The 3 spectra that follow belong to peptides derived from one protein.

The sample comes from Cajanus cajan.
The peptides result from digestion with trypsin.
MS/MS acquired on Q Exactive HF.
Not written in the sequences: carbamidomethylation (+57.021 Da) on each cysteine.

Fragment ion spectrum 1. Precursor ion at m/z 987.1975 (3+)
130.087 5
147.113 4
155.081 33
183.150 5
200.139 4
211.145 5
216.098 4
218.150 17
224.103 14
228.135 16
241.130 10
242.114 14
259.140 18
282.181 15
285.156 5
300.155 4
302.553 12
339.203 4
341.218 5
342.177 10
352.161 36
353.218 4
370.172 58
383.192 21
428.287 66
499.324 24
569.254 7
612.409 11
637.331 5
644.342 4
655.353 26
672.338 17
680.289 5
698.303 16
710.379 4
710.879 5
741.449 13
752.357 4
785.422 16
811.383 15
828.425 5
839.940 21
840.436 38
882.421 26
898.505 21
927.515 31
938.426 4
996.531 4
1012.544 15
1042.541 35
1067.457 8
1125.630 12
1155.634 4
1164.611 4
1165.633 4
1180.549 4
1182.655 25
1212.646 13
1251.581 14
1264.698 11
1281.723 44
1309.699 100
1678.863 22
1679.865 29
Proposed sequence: KWEEVLLNLGVPGSQPGIDGEEIAPLAK
Confidence in the match: 99%
Annotation: 147.113 = y1, 218.150 = y2, 428.287 = y4, 499.324 = y5, 612.409 = y6, 741.449 = y7, 927.515 = y9, 1042.541 = y10, 1155.634 = y11, 1212.646 = y12, 1309.699 = y13, 655.353 = y13²⁺, 1678.863 = y17, 839.940 = y17²⁺, 672.338 = b5, 785.422 = b6, 898.505 = b7, 1012.544 = b8, 1125.630 = b9, 1182.655 = b10, 1281.723 = b11, 130.087 = y1-NH3, 200.139 = y2-H2O, 710.379 = y14-H2O²⁺, 710.879 = y14-NH3²⁺, 1165.633 = b10-NH3, 1264.698 = b11-NH3, 644.342 = a5, 155.081 = internal-PG, 183.150 = internal-PL-CO, 211.145 = internal-PL, 216.098 = internal-SQ, 224.103 = internal-PGS-H2O, 228.135 = internal-LN, 242.114 = internal-PGS, 282.181 = internal-IAP, 285.156 = internal-NLG, 341.218 = internal-LLN, 353.218 = internal-APLA, 370.172 = internal-PGSQ, 383.192 = internal-PGID, 569.254 = internal-PGIDGE, 840.436 = y17²⁺+i, 1679.865 = y17+i

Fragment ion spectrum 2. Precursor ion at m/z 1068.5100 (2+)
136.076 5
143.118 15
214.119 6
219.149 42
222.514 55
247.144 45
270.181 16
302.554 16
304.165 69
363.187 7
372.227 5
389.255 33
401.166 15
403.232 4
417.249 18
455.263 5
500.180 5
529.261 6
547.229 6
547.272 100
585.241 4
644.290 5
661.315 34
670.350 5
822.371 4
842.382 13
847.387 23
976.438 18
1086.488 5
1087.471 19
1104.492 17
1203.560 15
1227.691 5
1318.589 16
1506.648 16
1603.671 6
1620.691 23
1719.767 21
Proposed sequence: FVGIVNGMDVQEWNPSTDK
Confidence in the match: 99%
Annotation: 363.187 = y3, 547.272 = y5, 661.315 = y6, 847.387 = y7, 976.438 = y8, 1104.492 = y9, 1203.560 = y10, 1318.589 = y11, 1506.648 = y13, 1620.691 = y14, 1719.767 = y15, 247.144 = b2, 304.165 = b3, 417.249 = b4, 529.261 = y5-H2O, 644.290 = y6-NH3, 1086.488 = y9-H2O, 1087.471 = y9-NH3, 1603.671 = y14-NH3, 670.350 = b7-NH3, 219.149 = a2, 389.255 = a4, 214.119 = internal-VN, 270.181 = internal-VGI, 401.166 = internal-PSTD

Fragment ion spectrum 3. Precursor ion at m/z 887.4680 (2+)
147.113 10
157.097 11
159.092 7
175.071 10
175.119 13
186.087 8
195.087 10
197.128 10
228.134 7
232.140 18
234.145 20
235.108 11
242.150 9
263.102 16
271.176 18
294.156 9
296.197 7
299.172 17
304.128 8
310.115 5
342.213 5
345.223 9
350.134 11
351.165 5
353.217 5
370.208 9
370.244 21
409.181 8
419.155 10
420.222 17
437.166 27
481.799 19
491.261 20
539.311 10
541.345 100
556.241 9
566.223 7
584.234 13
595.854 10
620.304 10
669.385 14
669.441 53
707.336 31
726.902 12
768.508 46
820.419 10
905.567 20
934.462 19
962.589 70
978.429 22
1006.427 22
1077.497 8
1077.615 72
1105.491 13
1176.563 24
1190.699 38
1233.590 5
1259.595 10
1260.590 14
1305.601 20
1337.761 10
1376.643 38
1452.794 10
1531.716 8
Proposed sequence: SSFDFIDGHVKPVIGR
Confidence in the match: 99%
Annotation: 175.119 = y1, 232.140 = y2, 345.223 = y3, 541.345 = y5, 669.441 = y6, 768.508 = y7, 905.567 = y8, 962.589 = y9, 481.799 = y9²⁺, 1077.615 = y10, 539.311 = y10²⁺, 1190.699 = y11, 595.854 = y11²⁺, 1337.761 = y12, 669.385 = y12²⁺, 1452.794 = y13, 726.902 = y13²⁺, 175.071 = b2, 437.166 = b4, 584.234 = b5, 1006.427 = b9, 1105.491 = b10, 1233.590 = b11, 304.128 = b3-H2O, 419.155 = b4-H2O, 566.223 = b5-H2O, 556.241 = a5, 978.429 = a9, 1077.497 = a10, 195.087 = internal-GH, 197.128 = internal-PV, 235.108 = internal-SF, 263.102 = internal-FD, 294.156 = internal-GHV, 310.115 = internal-DGH, 350.134 = internal-SFD, 409.181 = internal-DGHV

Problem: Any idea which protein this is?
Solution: Granule-bound starch synthase 1, chloroplastic/amyloplastic (KK1_002097, A0A151SMA7).

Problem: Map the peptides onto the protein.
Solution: SSFDFIDGHVKPVIGR (293-308), FVGIVNGMDVQEWNPSTDK (355-373), KWEEVLLNLGVPGSQPGIDGEEIAPLAK (583-610).

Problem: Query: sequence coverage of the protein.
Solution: Residues covered: 63; residues in the protein: 616; coverage: 10%.